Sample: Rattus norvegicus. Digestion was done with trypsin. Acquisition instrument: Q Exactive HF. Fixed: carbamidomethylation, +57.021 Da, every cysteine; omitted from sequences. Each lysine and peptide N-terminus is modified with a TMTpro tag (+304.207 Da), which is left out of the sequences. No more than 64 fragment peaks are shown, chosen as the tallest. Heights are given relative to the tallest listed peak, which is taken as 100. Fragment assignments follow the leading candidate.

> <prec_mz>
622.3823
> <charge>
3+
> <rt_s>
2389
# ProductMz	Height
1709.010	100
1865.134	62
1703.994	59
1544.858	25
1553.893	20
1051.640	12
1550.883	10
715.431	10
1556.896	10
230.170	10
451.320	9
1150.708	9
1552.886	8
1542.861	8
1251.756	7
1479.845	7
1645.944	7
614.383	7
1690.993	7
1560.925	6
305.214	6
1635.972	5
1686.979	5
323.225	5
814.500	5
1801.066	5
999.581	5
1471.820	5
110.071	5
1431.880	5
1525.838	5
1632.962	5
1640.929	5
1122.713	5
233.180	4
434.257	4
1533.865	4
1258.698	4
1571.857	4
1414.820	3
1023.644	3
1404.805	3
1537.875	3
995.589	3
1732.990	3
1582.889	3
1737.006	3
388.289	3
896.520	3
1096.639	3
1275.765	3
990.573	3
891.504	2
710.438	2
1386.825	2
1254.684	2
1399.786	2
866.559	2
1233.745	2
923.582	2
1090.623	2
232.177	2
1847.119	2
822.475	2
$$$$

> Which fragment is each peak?
1865.134 → prec
1051.640 → b4
715.431 → y3
451.320 → y1
1150.708 → b5
1251.756 → b6
614.383 → y2
305.214 → intact tag
814.500 → y4
999.581 → y6
1431.880 → y7
1122.713 → a5
434.257 → b1
1414.820 → b7
1023.644 → a4
1386.825 → a7
866.559 → b2
1233.745 → b6-18
923.582 → b3

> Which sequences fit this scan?
EKGQVTYK (near certain)

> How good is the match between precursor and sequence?
By calculation the m/z is 622.3819, which means an error of +0.6 ppm.

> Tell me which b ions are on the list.
b1, b2, b3, b4, b5, b6 and b7.

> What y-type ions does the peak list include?
y1, y2, y3, y4, y6 and y7.

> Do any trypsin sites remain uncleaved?
The sequence shows 1: after K2.